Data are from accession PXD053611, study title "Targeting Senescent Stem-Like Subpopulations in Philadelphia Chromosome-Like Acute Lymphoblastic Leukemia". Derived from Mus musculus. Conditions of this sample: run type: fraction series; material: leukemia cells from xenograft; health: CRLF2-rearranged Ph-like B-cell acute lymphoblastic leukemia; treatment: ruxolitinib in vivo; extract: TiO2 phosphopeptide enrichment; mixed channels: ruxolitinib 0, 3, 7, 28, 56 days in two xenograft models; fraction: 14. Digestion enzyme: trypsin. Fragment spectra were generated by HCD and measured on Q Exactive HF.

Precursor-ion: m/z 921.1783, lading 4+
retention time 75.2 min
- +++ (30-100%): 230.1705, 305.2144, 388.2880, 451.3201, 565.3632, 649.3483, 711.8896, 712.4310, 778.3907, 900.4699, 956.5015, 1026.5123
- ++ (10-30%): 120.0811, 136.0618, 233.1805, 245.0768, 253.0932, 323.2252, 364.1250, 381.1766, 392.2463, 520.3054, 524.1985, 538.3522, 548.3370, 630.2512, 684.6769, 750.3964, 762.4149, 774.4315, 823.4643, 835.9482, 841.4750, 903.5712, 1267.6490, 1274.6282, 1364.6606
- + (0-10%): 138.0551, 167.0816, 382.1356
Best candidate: [+304.2071]-SQEEPK[+304.2071]DTFEHDPS[+79.9663]ES[+79.9663]IDEFNK[+304.2071] with an M+1 precursor - firm, 99%
PTMs: a TMTpro tag on the N-terminus, a TMTpro tag on K6, phosphorylation on S14, phosphorylation on S16 and a TMTpro tag on K22; Theoretical neutral mass: 3679.6790 Da; Explained intensity: 73%; Bonds covered: 14 of 21; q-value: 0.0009; Source protein: Bcl-2-associated transcription factor 1 (Bclaf1, Q8K019); Neutral mass: 3680.684 Da (M+1 peak); Order not fixed by the main ion series: P5-D7, H11-D12, P13-I17
Fragment ions: 451.3201 y1 +K[+304.2071]; 565.3632 y2 +N; 712.4310 y3 +F; 841.4750 y4 +E; 956.5015 y5 +D; 392.2463 b1 +[+304.2071]-S; 520.3054 b2 +Q; 649.3483 b3 +E; 778.3907 b4 +E; 711.8896 b7^2 +PK[+304.2071]D; 762.4149 b8^2 +T; 835.9482 b9^2 +F; 900.4699 b10^2 +E; 1026.5123 b12^2 +HD; 684.6769 b12^3; 548.3370 y2-NH3; 823.4643 y4-H2O; 1267.6490 y8-H3PO4; 750.3964 a4; 245.0768 int DE; 253.0932 int HD; 364.1250 int EHD-H2O; 382.1356 int EHD; 774.4315 int EPK[+304.2071]D; 120.0811 immonium F; 305.2144 intact tag